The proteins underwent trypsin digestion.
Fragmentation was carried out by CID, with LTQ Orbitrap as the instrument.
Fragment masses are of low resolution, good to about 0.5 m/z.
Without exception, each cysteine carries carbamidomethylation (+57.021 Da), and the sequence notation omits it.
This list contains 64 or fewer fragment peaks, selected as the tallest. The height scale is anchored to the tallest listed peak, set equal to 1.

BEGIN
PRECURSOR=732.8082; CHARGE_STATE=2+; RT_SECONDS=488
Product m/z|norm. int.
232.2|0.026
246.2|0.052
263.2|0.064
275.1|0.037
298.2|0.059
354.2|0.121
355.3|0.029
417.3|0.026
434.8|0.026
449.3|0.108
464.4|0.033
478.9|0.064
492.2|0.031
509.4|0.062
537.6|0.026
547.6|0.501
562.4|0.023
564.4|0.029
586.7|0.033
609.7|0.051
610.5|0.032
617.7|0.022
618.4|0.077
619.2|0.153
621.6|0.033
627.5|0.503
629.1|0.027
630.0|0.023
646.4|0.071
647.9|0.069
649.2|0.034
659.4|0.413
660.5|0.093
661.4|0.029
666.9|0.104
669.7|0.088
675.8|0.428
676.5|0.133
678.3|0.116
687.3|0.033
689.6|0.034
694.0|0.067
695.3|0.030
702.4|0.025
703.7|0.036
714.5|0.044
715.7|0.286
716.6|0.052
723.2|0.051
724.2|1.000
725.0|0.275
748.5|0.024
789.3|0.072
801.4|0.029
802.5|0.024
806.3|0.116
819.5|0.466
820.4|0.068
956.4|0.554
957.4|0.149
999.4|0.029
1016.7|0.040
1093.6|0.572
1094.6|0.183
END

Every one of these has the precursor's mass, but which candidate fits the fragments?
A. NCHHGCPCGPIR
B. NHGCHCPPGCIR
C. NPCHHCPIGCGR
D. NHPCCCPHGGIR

(C)
Ion types: b and y; matched: 2 for A, 2 for B, 17 for C and 5 for D.

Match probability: 99%
Interpreted peaks: 232.2 y2+, 354.2 b3-H2O+, 449.3 y4+, 492.2 b4-NH3+, 509.4 b4+, 547.6 y9++, 562.4 y5+, 618.4 a5+, 627.5 y10++, 646.4 b5+, 659.4 y6+, 660.5 y6+ isotope, 675.8 y11++, 724.2 precursor-H2O++, 789.3 b6-NH3+, 806.3 b6+, 819.5 y7+, 820.4 y7+ isotope, 956.4 y8+, 957.4 y8+ isotope, 1093.6 y9+, 1094.6 y9+ isotope